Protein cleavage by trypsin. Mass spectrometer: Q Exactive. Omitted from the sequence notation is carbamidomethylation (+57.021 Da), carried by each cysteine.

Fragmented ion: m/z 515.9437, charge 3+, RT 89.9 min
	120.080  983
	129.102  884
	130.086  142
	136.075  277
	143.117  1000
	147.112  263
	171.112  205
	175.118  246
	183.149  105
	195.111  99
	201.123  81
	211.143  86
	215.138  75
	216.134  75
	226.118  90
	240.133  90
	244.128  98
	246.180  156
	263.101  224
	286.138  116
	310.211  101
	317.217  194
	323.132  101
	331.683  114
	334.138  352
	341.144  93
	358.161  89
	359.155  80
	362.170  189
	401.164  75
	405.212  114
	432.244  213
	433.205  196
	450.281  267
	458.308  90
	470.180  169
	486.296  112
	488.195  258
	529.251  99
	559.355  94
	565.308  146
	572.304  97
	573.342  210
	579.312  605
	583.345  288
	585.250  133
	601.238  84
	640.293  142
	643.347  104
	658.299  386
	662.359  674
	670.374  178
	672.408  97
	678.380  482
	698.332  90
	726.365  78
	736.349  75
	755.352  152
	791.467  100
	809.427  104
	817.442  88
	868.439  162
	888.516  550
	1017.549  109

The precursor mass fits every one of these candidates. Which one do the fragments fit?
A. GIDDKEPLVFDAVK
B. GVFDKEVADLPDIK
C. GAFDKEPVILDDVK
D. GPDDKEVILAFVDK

A, that is, GIDDKEPLVFDAVK.

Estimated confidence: 0.99
Marked peaks:
m/z 147.112: y1
m/z 246.180: y2
m/z 317.217: y3
m/z 432.244: y4
m/z 579.312: y5
m/z 678.380: y6
m/z 791.467: y7
m/z 888.516: y8
m/z 1017.549: y9
m/z 171.112: b2
m/z 286.138: b3
m/z 401.164: b4
m/z 658.299: b6
m/z 755.352: b7
m/z 868.439: b8
m/z 129.102: y1-H2O
m/z 130.086: y1-NH3
m/z 640.293: b6-H2O
m/z 143.117: a2
m/z 183.149: internal PL-CO
m/z 211.143: internal PL
m/z 244.128: internal DK
m/z 263.101: internal FD
m/z 310.211: internal PLV
m/z 334.138: internal FDA
m/z 359.155: internal DDK
m/z 362.170: internal VFD
m/z 433.205: internal VFDA
m/z 488.195: internal DDKE
m/z 572.304: internal PLVFD
m/z 643.347: internal PLVFDA
m/z 120.080: immonium F
Probably co-isolated: SKLEDYFPDFKR (3+), giving y1 175.118, b2 216.134, y3 450.281, y4 565.308, y5 662.359, b6 736.349, y6 809.427